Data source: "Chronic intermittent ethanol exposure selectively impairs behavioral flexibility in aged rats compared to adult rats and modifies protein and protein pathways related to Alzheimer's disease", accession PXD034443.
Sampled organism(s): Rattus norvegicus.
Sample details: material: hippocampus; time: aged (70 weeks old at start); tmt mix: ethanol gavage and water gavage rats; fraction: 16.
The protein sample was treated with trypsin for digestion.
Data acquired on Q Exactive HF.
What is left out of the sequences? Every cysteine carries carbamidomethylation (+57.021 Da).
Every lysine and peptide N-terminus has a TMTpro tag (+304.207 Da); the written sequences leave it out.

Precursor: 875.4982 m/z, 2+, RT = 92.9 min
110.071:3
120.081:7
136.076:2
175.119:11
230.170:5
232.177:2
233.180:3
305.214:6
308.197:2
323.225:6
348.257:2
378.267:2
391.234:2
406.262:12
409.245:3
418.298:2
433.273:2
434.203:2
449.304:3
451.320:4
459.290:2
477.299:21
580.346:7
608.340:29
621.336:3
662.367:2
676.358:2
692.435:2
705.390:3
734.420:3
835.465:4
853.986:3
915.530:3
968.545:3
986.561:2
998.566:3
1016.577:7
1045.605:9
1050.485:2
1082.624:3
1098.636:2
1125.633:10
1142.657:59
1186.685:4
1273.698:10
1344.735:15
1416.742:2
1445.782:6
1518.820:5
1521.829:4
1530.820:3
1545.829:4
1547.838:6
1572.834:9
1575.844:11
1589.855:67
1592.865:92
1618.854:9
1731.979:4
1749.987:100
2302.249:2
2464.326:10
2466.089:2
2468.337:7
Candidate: TAMPPLTLGIFER 0.99
Modified residues: only the fixed ones; Formula: C74[13C]7H133N17[15N]2O21S; Bond coverage: 9 of 12; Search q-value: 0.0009; Protein match: Phospholipid-transporting ATPase (Atp8a1, A6JDA0); Location: 825-837; Neutral mass: 1748.982 Da; Order taken from the database: P5-L6, I10-E12
Annotation: F immonium 120.081, y1 175.119, whole tag 305.214, internal PPL 308.197, a1 378.267, b1 406.262, internal PPLT 409.245, y3-NH3 434.203, a2 449.304, b2-H2O 459.290, b2 477.299, a3 580.346, b3 608.340, y5 621.336, b4 705.390, y6 734.420, y7 835.465, b6 915.530, b7-H2O 998.566, b7 1016.577, y9 1045.605, y10-NH3 1125.633, y10 1142.657, b9 1186.685, y11 1273.698, y12 1344.735, precursor 1749.987